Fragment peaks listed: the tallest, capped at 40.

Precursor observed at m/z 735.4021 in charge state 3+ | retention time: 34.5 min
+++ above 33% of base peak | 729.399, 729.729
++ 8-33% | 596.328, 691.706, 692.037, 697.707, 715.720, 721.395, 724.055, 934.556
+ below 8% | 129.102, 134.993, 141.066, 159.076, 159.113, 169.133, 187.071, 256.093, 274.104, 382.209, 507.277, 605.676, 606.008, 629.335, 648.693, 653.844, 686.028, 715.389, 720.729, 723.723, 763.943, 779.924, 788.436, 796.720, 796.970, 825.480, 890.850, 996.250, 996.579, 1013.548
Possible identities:
1. RTNKEIRDINRVYREEL - 60%
2. none of these - 40%
Assigned peaks:
| m/z | ion |
|---|---|
| 596.328 | y(9)(2+) |
| 653.844 | y(10)(2+) |
| 788.436 | y(12)(2+) |
| 629.335 | b(5) |
| 1013.548 | b(8) |
| 507.277 | b(8)(2+) |
| 779.924 | y(12)-NH3(2+) |
| 729.399 | precursor-H2O(3+) |
| 729.729 | precursor-NH3(3+) |

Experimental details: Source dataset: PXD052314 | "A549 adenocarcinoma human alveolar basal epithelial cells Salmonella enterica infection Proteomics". The study's record names Escherichia coli and Homo sapiens. Recorded for this sample: strain: A549; material: cells. The spectra come from peptides that were not subjected to protease digestion. Note that the data were acquired on Orbitrap Exploris 480 with HCD fragmentation.